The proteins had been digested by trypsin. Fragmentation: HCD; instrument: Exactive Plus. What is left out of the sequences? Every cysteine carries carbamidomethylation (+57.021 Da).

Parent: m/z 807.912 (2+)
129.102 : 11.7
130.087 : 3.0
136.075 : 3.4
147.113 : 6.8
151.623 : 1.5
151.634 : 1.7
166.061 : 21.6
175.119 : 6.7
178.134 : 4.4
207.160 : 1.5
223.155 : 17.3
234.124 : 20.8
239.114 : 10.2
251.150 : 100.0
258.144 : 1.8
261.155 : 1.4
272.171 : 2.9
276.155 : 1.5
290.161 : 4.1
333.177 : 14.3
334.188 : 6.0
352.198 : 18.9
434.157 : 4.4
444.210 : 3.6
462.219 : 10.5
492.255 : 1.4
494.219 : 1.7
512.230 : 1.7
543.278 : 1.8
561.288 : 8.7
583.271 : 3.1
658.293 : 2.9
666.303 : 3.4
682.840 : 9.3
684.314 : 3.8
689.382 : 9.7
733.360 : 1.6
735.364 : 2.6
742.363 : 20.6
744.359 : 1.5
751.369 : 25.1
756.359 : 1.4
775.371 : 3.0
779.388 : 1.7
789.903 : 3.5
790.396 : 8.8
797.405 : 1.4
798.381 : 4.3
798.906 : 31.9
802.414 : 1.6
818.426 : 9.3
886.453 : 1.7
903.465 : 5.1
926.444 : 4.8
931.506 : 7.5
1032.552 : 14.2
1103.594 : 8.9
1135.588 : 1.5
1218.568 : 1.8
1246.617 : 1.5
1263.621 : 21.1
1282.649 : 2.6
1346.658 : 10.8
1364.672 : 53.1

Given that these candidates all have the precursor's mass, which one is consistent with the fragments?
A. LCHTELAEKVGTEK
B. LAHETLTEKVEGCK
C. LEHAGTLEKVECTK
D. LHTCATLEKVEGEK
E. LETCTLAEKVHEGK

(D)
Matches among the b and y ions: 5 for A, 2 for B, 2 for C, 22 for D and 4 for E.

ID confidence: very high, 99%
What each peak is: y1 (147.113), y2 (276.155), y3 (333.177), y4 (462.219), y5 (561.288), y6 (689.382), y7 (818.426), y8 (931.506), y9 (1032.552), y10 (1103.594), y11 (1263.621), y12 (1364.672), y12 2+ (682.840), y13 2+ (751.369), b2 (251.150), b3 (352.198), b4 (512.230), b5 (583.271), b6 (684.314), b7 (797.405), b8 (926.444), b11 (1282.649), y1-H2O (129.102), y1-NH3 (130.087), y2-H2O (258.144), y4-H2O (444.210), y5-H2O (543.278), y12-H2O (1346.658), y13-H2O 2+ (742.363), b3-H2O (334.188), b4-H2O (494.219), b6-H2O (666.303), b7-H2O (779.388), b10-H2O (1135.588), a2 (223.155), p-H2O 2+ (798.906), int HT (239.114)